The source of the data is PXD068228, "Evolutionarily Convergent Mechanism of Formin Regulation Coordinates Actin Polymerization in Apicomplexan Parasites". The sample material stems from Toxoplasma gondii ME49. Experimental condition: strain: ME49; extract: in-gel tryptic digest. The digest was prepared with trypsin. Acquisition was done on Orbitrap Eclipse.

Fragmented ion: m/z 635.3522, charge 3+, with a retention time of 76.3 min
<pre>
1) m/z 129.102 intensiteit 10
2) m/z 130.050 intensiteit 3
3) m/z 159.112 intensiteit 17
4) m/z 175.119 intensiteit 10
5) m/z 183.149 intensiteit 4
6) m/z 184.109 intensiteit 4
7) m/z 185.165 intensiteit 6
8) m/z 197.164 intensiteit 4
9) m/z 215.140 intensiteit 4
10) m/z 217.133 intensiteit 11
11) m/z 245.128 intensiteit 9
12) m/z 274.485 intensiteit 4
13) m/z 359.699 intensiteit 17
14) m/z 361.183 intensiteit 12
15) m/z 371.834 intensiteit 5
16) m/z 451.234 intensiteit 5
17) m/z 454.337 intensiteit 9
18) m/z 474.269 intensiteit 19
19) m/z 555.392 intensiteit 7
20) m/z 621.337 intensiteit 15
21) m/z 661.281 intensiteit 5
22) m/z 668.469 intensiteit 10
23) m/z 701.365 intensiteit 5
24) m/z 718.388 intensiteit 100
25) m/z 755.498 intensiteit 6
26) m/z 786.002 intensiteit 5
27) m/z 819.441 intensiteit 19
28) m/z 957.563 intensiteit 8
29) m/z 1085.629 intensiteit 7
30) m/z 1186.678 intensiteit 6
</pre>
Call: KILVTLSSDQTPFLGER
Confidence in the match: very strong, 99%
Elemental formula: C85H142N22O27 | Error: -3.5 ppm | Explained intensity: 79% | Cleavages seen: 11 of 16 | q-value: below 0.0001 | Organism: Toxoplasma gondii | Precursor neutral mass: 1903.035 Da | Order not fixed by the main ion series: K1-V4, S8-D9, G15-E16
Explained peaks: 175.119: y1, 215.140: int(TL), 217.133: int(PF-CO), 245.128: int(PF), 359.699: y6(2+), 361.183: y3, 454.337: b4, 474.269: y4, 555.392: b5, 621.337: y5, 668.469: b6, 701.365: y6-NH3, 718.388: y6, 755.498: b7, 819.441: y7, 957.563: b9, 1085.629: b10, 1186.678: b11